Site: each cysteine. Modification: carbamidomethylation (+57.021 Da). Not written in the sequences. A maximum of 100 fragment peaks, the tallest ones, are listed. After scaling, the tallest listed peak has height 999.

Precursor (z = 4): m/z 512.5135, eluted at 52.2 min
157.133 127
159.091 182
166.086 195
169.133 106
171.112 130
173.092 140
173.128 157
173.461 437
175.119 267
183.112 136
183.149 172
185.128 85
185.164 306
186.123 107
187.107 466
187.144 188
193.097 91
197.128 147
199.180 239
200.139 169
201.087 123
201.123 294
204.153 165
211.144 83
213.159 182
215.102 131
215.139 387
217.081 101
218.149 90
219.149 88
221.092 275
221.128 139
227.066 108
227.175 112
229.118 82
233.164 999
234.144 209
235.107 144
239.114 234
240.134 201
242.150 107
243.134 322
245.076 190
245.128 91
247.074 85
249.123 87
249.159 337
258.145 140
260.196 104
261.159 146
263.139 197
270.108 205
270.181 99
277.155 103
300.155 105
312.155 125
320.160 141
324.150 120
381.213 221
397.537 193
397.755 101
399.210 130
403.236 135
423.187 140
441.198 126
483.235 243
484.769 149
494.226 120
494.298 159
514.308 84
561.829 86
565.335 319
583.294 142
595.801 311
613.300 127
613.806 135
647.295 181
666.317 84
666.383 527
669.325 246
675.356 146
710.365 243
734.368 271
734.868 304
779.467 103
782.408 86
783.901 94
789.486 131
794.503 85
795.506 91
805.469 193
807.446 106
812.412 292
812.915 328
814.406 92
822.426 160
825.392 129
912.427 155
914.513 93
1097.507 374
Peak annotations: 1097.51: y8 | 613.30: y9++ +K | 734.37: y11++ +LE | 783.90: y12++ +V | 812.41: y13++ +G | 261.16: b2 +FI | 258.15: y2-H2O | 233.16: a2 | 613.81: y9++ isotope | 734.87: y11++ isotope | 812.92: y13++ isotope
Peptide call: FIYGVLEKPFHNYYEK
Conf.: fairly high, 90%
Modifications: none; Chemical formula: C101H139N21O25; Error: -0.1 ppm; Matched intensity: 18%; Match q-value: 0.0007; Observed mass: 2046.025 Da

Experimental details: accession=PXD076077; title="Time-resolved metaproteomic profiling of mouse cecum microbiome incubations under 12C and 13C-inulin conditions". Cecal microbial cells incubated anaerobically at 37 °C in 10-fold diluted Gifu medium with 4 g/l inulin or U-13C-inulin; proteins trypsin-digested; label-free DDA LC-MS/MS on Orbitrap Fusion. The sample was digested using trypsin. Instrument and fragmentation method: Orbitrap Fusion, HCD.